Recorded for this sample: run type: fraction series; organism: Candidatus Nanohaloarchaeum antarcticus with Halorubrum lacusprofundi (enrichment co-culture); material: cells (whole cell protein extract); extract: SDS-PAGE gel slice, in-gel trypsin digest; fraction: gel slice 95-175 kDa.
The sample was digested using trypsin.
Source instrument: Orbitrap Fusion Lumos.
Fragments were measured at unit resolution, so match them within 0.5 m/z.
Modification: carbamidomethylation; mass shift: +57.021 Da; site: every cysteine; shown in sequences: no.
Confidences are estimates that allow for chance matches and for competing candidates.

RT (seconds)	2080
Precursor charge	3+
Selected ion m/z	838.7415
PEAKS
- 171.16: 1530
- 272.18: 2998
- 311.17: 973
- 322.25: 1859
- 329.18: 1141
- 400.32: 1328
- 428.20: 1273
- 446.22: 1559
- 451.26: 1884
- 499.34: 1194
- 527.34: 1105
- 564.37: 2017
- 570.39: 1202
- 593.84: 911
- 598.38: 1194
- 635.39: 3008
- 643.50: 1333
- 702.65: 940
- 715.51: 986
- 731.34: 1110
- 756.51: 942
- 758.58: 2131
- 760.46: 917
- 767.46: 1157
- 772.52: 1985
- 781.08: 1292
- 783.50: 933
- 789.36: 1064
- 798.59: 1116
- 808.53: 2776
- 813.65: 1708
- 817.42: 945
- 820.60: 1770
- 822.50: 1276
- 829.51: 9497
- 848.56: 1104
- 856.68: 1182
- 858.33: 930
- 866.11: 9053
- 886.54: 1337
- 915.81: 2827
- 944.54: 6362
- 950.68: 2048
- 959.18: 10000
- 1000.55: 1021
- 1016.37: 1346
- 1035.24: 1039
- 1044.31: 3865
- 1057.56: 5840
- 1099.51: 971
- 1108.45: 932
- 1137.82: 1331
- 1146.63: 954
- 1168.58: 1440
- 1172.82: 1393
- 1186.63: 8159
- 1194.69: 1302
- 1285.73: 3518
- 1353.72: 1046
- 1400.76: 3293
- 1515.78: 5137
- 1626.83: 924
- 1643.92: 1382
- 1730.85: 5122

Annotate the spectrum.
[(171.16, "b2"), (322.25, "y2"), (400.32, "a5"), (428.20, "b5"), (451.26, "y3"), (564.37, "y4"), (570.39, "a7"), (593.84, "y10²⁺"), (598.38, "b7"), (635.39, "y5"), (643.50, "y11²⁺"), (756.51, "a9"), (758.58, "y13²⁺"), (772.52, "y6"), (813.65, "y14-H2O²⁺"), (822.50, "y14²⁺"), (829.51, "y7"), (866.11, "y15²⁺"), (915.81, "y16²⁺"), (944.54, "y8"), (959.18, "y17²⁺"), (1035.24, "y19-H2O²⁺"), (1044.31, "y19²⁺"), (1057.56, "y9"), (1108.45, "y20²⁺"), (1168.58, "y10-H2O"), (1172.82, "y22²⁺"), (1186.63, "y10"), (1285.73, "y11"), (1400.76, "y12"), (1515.78, "y13"), (1626.83, "y14-NH3"), (1643.92, "y14"), (1730.85, "y15")]

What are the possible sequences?
VAAGEGISVSQDDVELDGHAIEFR
How sure: near certain, 99%

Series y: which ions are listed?
y2, y3, y4, y5, y6, y7, y8, y9, y10, y11, y12, y13, y14, y15, y16, y17, y19, y20 and y22.

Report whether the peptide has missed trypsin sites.
None were missed.

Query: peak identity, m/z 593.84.
The m/z 593.84 peak is y10²⁺, meaning the last 10 residues (ELDGHAIEFR), charge 2+.